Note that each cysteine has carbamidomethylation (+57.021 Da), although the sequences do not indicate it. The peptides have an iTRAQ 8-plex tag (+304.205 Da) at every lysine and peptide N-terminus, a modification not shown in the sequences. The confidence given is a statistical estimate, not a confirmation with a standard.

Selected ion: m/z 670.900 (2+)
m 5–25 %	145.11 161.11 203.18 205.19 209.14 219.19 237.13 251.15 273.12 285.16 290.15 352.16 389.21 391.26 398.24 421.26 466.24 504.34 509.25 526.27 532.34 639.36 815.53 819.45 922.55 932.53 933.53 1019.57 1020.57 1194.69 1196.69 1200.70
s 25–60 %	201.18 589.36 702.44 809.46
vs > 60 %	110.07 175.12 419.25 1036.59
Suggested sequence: NIGIIHVDR - almost certain
Chemical formula: C52[13C]7H101N18[15N]O16
Explained intensity: 67%
Bonds covered: 8 of 8
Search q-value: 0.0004
Organism: Phaeodactylum tricornutum
Residues whose order the peaks leave open: none
Peak assignments: 175.12 is y1+, 290.15 is y2+, 389.21 is y3+, 526.27 is y4+, 639.36 is y5+, 809.46 is y7+, 922.55 is y8+, 419.25 is b1+, 532.34 is b2+, 589.36 is b3+, 702.44 is b4+, 815.53 is b5+, 273.12 is y2-NH3+, 509.25 is y4-NH3+, 391.26 is a1+, 504.34 is a2+, 209.14 is int HV-CO, 237.13 is int HV, 251.15 is int IH, 352.16 is int HVD, 421.26 is int GIIH, 110.07 is Imm-H

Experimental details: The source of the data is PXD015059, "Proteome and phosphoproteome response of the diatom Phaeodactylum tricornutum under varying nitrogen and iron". The biological source of the sample is Phaeodactylum tricornutum. Experimental condition: material: cells. Enzymatic digestion was performed using trypsin. Instrument of acquisition: LTQ Orbitrap Velos.